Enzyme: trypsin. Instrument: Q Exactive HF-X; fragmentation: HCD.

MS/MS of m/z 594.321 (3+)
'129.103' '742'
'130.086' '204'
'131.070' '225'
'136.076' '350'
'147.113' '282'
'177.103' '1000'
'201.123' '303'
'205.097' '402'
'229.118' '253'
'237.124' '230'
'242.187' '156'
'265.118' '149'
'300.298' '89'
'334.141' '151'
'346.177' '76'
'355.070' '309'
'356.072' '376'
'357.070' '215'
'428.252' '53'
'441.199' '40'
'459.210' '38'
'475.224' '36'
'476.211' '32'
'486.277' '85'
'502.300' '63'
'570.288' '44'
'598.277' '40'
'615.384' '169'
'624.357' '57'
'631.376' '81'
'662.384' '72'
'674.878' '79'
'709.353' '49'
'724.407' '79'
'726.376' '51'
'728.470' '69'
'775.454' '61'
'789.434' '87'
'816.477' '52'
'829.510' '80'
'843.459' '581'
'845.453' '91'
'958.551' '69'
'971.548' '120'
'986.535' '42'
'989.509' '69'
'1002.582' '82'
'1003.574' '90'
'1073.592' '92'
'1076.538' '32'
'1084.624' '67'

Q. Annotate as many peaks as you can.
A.
147.11  y1 +K
631.38  y6
843.46  y8 +PD
971.55  y9 +K
486.28  y9++
1084.62  y10 +L
624.36  y11++ +Y
674.88  y12++ +T
724.41  y13++ +V
205.10  b2 +GF
334.14  b3 +E
129.10  y1-H2O
130.09  y1-NH3
177.10  a2
201.12  int VT
229.12  int EV
237.12  int TY-CO
242.19  int LK
265.12  int TY
502.30  int YLKP
136.08  Imm-Y

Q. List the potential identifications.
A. GFEVTYLKPDTNGLVK - 99%

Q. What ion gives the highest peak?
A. m/z 177.103 is due to a2, that is, the first 2 residues (GF), charge 1+, minus CO.

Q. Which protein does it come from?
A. Cysteine desulfurase IscS (IscS, Q8IBI5), residues 262 to 277.

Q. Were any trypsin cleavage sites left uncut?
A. No missed sites.

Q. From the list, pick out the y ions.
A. y1, y6, y8, y9, y10, y11, y12 and y13.